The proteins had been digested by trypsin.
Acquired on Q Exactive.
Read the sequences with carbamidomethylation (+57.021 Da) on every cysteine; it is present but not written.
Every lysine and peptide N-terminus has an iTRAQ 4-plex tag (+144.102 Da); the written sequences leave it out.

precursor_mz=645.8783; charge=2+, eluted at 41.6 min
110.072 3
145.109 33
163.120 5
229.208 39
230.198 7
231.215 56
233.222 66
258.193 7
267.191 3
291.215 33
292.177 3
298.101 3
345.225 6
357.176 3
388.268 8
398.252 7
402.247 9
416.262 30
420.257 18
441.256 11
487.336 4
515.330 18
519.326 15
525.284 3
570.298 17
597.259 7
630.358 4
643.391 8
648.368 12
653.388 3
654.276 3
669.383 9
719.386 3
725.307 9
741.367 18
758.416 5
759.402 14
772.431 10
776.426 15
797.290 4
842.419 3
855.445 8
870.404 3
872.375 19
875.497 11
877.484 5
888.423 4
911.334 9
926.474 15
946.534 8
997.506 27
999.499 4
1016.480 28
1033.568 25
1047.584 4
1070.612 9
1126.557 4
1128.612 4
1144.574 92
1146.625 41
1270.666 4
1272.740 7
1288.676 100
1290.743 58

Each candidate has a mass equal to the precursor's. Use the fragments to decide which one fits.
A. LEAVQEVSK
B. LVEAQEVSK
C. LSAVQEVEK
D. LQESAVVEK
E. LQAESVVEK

C: LSAVQEVEK.

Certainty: almost certain
Peak identities:
- 145.109: intact tag
- 230.198: a1
- 258.193: b1
- 291.215: y1
- 345.225: b2
- 357.176: int(VQE)
- 388.268: a3
- 398.252: b3-18
- 402.247: y2-18
- 416.262: b3
- 420.257: y2
- 487.336: a4
- 515.330: b4
- 519.326: y3
- 630.358: y4-18
- 643.391: b5
- 648.368: y4
- 758.416: y5-18
- 759.402: y5-17
- 772.431: b6
- 776.426: y5
- 875.497: y6
- 946.534: y7
- 1033.568: y8
- 1290.743: precursor